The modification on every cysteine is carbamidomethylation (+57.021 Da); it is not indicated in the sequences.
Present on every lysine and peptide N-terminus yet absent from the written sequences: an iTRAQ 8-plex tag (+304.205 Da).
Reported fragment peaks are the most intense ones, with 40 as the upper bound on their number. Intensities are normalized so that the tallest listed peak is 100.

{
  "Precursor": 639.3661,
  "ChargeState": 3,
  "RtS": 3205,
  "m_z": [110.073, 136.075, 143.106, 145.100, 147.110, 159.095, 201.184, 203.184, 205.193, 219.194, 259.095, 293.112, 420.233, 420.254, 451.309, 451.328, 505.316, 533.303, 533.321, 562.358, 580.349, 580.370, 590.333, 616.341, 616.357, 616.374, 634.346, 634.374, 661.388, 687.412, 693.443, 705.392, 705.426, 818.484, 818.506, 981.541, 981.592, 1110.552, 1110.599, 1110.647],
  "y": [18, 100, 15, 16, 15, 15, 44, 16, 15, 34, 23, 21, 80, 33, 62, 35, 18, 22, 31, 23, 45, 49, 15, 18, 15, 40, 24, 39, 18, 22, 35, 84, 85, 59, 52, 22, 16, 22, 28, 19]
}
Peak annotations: 580.370 y2; 693.443 y3; 420.233 b1; 533.321 b2; 634.374 b3; 818.484 b5; 981.541 b6; 1110.599 b7; 562.358 y2-H2O; 616.357 b3-H2O; 136.075 Y immonium
Top hit: DLTAIYEILEK
Probability: 0.99
Modifications: only the fixed ones
Chemical formula: C74[13C]14H146N18[15N]2O26
Theoretical neutral mass: 1915.1128 Da
Precursor error: -18.9 ppm
Matched intensity: 36%
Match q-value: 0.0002
Precursor neutral mass: 1915.076 Da

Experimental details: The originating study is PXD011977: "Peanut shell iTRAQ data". Sample organism: Arachis hypogaea. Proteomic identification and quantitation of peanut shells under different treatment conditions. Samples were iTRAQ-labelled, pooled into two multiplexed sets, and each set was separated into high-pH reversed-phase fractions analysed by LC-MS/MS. Recorded for this sample: run type: fraction series; material: shell; extract: high-pH reversed-phase peptide fraction; itraq channels: mixed treatment conditions. The protease here was trypsin. These spectra were measured on TripleTOF 5600.